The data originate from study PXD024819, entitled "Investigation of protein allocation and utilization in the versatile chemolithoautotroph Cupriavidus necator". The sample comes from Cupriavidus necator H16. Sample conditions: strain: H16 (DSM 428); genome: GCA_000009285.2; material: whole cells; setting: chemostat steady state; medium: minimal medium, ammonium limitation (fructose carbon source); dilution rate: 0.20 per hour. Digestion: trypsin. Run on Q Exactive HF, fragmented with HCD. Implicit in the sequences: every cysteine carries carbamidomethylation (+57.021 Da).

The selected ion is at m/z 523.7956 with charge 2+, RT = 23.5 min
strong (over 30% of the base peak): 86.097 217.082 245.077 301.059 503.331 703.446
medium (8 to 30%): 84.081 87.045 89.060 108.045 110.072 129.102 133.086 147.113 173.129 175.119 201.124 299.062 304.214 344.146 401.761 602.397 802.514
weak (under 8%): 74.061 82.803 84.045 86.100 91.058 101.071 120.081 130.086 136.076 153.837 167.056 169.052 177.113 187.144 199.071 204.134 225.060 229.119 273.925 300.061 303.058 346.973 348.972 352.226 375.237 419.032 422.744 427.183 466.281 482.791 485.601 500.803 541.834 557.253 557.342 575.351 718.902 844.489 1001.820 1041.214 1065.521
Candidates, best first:
1. DEVTVSLRK 0.99
Modified residues: none | Monoisotopic mass: 1045.5768 Da | Precursor mass error: -0.1 ppm | Share of listed intensity explained: 63% | Measured neutral mass: 1045.577 Da | Order taken from the database: S6-R8
Peaks accounted for:
245.077: b2
703.446: y6
86.097: Imm-L/I
217.082: a2
503.331: y4
173.129: int VT-28
602.397: y5
201.124: int VT
84.081: Imm-K-17
802.514: y7
129.102: y1-18
401.761: y7^2
147.113: y1
344.146: b3
427.183: b4-18
466.281: y8^2
84.045: Imm-E-18
74.061: Imm-T
229.119: int EV
130.086: y1-17
352.226: y6^2